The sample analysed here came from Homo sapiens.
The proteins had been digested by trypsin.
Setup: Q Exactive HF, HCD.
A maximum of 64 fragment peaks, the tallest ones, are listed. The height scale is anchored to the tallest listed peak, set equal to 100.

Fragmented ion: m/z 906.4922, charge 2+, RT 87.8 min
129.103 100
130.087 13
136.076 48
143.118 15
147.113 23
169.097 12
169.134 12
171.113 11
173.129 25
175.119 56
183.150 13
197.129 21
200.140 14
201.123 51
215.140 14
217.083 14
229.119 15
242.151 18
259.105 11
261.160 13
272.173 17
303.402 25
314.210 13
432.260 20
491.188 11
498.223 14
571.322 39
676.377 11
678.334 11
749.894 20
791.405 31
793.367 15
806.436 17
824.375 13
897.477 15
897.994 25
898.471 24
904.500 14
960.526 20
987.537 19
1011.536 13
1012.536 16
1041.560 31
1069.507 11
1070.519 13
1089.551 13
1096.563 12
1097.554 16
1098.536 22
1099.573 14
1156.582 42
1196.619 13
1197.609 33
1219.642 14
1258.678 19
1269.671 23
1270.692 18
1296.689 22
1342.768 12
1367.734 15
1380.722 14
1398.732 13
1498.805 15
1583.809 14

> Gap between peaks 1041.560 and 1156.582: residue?
Gap 115.022: aspartate (D), residue mass 115.027.

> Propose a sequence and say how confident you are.
SILTQIDHILMDKER
Estimated confidence: 99%

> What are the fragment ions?
m/z 173.129: a2
m/z 175.119: y1
m/z 201.123: b2
m/z 314.210: b3
m/z 432.260: y3
m/z 678.334: y5
m/z 749.894: y12^2
m/z 806.436: y13^2
m/z 904.500: y7
m/z 1041.560: y8
m/z 1156.582: y9
m/z 1269.671: y10
m/z 1380.722: b12